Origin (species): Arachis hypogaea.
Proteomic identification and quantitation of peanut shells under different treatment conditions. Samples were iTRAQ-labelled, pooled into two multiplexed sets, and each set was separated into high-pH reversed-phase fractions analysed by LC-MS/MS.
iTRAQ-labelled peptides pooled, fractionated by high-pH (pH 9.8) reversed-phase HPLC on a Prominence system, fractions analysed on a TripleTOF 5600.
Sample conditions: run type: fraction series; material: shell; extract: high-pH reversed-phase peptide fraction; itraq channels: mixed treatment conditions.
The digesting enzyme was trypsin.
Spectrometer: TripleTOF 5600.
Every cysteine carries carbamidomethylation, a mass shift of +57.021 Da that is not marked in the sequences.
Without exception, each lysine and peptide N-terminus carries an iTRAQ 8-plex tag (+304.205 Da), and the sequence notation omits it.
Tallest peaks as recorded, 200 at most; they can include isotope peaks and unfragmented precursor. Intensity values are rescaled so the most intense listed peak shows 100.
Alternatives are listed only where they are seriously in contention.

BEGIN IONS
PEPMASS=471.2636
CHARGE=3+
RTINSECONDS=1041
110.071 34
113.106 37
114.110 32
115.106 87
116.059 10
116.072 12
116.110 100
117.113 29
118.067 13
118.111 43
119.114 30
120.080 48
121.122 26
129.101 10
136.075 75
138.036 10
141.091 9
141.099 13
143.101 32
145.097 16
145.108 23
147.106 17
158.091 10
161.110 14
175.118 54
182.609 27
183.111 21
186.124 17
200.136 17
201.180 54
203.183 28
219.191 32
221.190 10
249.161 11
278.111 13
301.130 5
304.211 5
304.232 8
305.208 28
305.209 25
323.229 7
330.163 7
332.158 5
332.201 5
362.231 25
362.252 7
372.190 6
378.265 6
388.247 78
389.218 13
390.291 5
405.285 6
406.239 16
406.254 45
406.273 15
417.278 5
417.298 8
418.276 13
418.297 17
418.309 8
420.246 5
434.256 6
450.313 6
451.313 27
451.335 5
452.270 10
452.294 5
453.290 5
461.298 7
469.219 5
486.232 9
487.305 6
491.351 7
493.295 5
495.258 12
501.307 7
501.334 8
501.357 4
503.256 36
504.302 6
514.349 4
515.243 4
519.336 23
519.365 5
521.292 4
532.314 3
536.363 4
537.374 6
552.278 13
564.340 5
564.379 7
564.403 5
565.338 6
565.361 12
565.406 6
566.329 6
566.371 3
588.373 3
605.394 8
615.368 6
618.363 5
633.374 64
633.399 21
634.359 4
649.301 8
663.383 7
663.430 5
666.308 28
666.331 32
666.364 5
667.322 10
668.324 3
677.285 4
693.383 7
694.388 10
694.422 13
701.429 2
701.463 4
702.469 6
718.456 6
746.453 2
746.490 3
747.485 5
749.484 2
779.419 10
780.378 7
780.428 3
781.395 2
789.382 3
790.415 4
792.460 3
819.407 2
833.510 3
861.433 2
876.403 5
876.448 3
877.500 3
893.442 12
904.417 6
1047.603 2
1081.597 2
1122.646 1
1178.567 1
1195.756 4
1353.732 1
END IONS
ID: TINIYNVDR - 0.99
Modifications: only the fixed ones
Chemical formula: C55[13C]7H102N17[15N]O19
Precursor mass error: -5.9 ppm
Matched intensity: 39%
Cleavages seen: 8 of 8
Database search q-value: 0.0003
Measured neutral mass: 1410.769 Da
Stretches of unproven order: none
Peaks accounted for: 175.118 y1, 389.218 y3, 503.256 y4, 666.331 y5, 779.419 y6, 893.442 y7, 406.254 b1, 519.336 b2, 633.399 b3, 1122.646 b7, 158.091 y1-17, 372.190 y3-17, 486.232 y4-17, 649.301 y5-17, 876.403 y7-17, 495.258 y8-17(2+), 501.334 b2-18, 615.368 b3-18, 378.265 a1, 491.351 a2, 605.394 a3, 136.075 Y immonium, 113.106 reporter ion, 114.110 reporter ion, 115.106 reporter ion, 116.110 reporter ion, 117.113 reporter ion, 118.111 reporter ion, 119.114 reporter ion, 121.122 reporter ion, 780.428 y6 iso1